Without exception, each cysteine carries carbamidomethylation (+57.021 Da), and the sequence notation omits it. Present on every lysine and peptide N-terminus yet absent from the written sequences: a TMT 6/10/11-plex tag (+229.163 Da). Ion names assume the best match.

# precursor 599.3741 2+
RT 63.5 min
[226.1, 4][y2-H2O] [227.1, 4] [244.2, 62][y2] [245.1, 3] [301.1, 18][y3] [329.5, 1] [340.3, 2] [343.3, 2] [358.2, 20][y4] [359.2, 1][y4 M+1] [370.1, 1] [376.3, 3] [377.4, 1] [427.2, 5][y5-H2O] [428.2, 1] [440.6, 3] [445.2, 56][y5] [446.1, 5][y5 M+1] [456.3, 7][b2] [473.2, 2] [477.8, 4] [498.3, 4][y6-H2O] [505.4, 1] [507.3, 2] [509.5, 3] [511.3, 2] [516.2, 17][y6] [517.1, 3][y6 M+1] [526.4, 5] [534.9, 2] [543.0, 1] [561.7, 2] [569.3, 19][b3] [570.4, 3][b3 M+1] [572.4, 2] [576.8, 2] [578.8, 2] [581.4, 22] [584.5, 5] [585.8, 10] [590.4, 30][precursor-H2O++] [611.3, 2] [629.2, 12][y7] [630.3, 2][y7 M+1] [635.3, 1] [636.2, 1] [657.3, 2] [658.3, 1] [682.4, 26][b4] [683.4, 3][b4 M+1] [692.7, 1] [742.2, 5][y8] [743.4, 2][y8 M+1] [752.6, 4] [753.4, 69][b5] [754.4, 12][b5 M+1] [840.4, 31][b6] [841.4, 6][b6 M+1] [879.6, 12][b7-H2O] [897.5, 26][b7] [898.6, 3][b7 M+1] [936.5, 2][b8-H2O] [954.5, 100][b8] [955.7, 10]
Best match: LIILASGGPQ [almost certain]
PTMs: only the fixed ones | Elemental formula: C52[13C]4H97N12[15N]O15 | Calculated mass: 1196.7332 Da | Mass error: +0.4 ppm | Bond coverage: 7 of 9 | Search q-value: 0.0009 | Protein match: Catenin beta-1 (CTNNB1, P35222) | Protein positions: 313-322 | Precursor neutral mass: 1196.734 Da | Peptide ends: one end was not made by the enzyme | Order not fixed by the main ion series: L1-I2, P9-Q10

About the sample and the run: The sample was prepared from Homo sapiens. The protein sample was treated with trypsin for digestion. Fragmentation by CID. Fragment m/z values are accurate only to about 0.5.